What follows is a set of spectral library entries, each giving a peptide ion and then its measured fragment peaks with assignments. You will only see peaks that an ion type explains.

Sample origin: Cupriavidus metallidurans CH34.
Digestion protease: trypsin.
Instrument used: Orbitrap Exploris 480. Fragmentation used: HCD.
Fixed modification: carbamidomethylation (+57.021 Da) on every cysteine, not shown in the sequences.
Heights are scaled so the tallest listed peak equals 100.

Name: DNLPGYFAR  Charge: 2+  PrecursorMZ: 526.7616
112.09	2	imm. R-NH3
120.08	20	imm. F
127.09	6	int PG-CO
136.08	9	imm. Y
155.08	7	int PG
158.09	3	y1-NH3
175.12	17	y1
202.08	18	a2
212.07	13	b2-H2O
213.05	13	b2-NH3
219.11	2	int FA
229.13	2	y2-NH3
230.08	86	b2
246.16	3	y2
268.17	3	int LPG
318.15	7	int PGY
326.14	2	b3-NH3
343.16	3	b3
355.68	15	y6²⁺
368.16	2	int GYF
376.20	2	y3-NH3
393.22	4	y3
465.21	4	int PGYF
536.25	2	int PGYFA
556.29	6	y4
596.28	2	y5-NH3
613.31	24	y5
693.33	7	y6-NH3
710.36	100	y6
823.45	4	y7
Estimated probability: 99%

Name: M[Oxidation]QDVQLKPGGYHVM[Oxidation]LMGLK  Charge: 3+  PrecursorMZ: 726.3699
159.11	100	y3²⁺
212.10	39	b2-CH4SO
242.19	26	y2-H2O
259.07	17	b2-NH3
260.20	35	y2
276.10	45	b2
317.22	35	y3
327.13	28	b3-CH4SO
391.13	36	b3
462.20	17	a4
490.20	23	b4
554.28	24	y9²⁺
611.30	26	y11²⁺
627.84	60	y12-CH4SO²⁺
644.38	19	y6-CH4SO
659.84	55	y12²⁺
723.88	22	y13²⁺
844.45	14	y15²⁺
919.50	17	y17-CH4SO²⁺
944.51	20	y8
951.49	18	y17²⁺
1254.66	85	y12-CH4SO
1318.66	71	y12
Estimated probability: 85%
Also possible: M[Oxidation]QDVQLKPGGYHVMLM[Oxidation]GLK (prob. 15%)

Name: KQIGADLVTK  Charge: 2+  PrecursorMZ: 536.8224
129.10	100	y1-H2O
130.09	17	y1-NH3
147.11	25	y1
239.15	10	b2-H2O
240.13	22	b2-NH3
242.15	9	int IGA
248.16	33	y2
257.16	13	b2
357.18	17	int IGAD
463.77	7	b9²⁺
613.34	11	b6
703.40	25	y7
726.41	13	b7
816.49	34	y8
909.51	7	b9-NH3
927.52	15	y9-NH3
944.55	13	y9
Estimated probability: 99%

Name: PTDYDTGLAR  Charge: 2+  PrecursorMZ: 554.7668
136.08	15	imm. Y
158.09	8	y1-NH3
171.11	57	a2
175.12	32	y1
181.10	10	b2-H2O
189.09	13	int TD-CO
199.07	11	int TD-H2O
199.11	23	b2
217.08	8	int TD
296.12	19	b3-H2O
314.13	18	b3
416.26	10	y4
517.31	69	y5
632.33	33	y6
795.40	55	y7
910.42	92	y8
993.47	12	y9-H2O
1011.47	100	y9
Estimated probability: 99%